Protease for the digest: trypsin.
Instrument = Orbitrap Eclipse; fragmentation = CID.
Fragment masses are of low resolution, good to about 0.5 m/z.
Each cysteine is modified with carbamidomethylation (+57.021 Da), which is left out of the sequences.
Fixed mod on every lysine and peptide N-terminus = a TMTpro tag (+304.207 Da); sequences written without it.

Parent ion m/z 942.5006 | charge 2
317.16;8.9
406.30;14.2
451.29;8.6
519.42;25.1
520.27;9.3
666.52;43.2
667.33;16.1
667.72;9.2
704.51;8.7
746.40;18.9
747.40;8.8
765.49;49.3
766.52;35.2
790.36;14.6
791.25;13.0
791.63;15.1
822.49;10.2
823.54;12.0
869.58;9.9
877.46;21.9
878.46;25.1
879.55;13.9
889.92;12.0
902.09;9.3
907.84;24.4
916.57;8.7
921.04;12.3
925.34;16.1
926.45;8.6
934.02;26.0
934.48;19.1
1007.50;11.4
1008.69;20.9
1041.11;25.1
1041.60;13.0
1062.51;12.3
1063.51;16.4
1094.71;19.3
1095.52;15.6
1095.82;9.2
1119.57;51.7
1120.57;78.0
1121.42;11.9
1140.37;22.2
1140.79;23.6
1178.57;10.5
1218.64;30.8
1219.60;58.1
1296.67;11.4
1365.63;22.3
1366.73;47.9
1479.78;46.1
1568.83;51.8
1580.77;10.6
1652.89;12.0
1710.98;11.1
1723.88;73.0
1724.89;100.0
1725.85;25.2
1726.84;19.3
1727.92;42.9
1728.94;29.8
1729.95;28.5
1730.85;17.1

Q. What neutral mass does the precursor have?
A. Applying (m/z − 1.00728) × 2 yields 1882.987 Da.

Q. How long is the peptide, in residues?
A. A total of 15 residues.

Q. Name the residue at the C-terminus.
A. Arginine, written R.

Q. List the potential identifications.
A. TLFVGGQSPFNDAAR
Estimated confidence: secure

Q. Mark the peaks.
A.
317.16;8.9 [y3]
406.30;14.2 [b1]
451.29;8.6 [unknown]
519.42;25.1 [b2]
520.27;9.3 [b2 iso1]
666.52;43.2 [b3]
667.33;16.1 [b3 iso1]
667.72;9.2 [unknown]
704.51;8.7 [unknown]
746.40;18.9 [unknown]
747.40;8.8 [unknown]
765.49;49.3 [b4]
766.52;35.2 [unknown]
790.36;14.6 [y7]
791.25;13.0 [unknown]
791.63;15.1 [unknown]
822.49;10.2 [b5]
823.54;12.0 [unknown]
869.58;9.9 [unknown]
877.46;21.9 [y8]
878.46;25.1 [unknown]
879.55;13.9 [b6]
889.92;12.0 [unknown]
902.09;9.3 [unknown]
907.84;24.4 [unknown]
916.57;8.7 [unknown]
921.04;12.3 [unknown]
925.34;16.1 [unknown]
926.45;8.6 [unknown]
934.02;26.0 [unknown]
934.48;19.1 [unknown]
1007.50;11.4 [b7]
1008.69;20.9 [unknown]
1041.11;25.1 [unknown]
1041.60;13.0 [unknown]
1062.51;12.3 [y10]
1063.51;16.4 [unknown]
1094.71;19.3 [b8]
1095.52;15.6 [b8 iso1]
1095.82;9.2 [unknown]
1119.57;51.7 [y11]
1120.57;78.0 [unknown]
1121.42;11.9 [unknown]
1140.37;22.2 [unknown]
1140.79;23.6 [unknown]
1178.57;10.5 [unknown]
1218.64;30.8 [y12]
1219.60;58.1 [unknown]
1296.67;11.4 [unknown]
1365.63;22.3 [y13]
1366.73;47.9 [unknown]
1479.78;46.1 [unknown]
1568.83;51.8 [unknown]
1580.77;10.6 [unknown]
1652.89;12.0 [unknown]
1710.98;11.1 [unknown]
1723.88;73.0 [unknown]
1724.89;100.0 [unknown]
1725.85;25.2 [unknown]
1726.84;19.3 [unknown]
1727.92;42.9 [unknown]
1728.94;29.8 [unknown]
1729.95;28.5 [unknown]
1730.85;17.1 [unknown]

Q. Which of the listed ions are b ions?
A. b1, b2, b3, b4, b5, b6, b7 and b8.

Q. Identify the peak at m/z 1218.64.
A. That peak, m/z 1218.64, is y12: the last 12 residues (VGGQSPFNDAAR), charge 1+.

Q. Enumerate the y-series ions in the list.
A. y3, y7, y8, y10, y11, y12 and y13.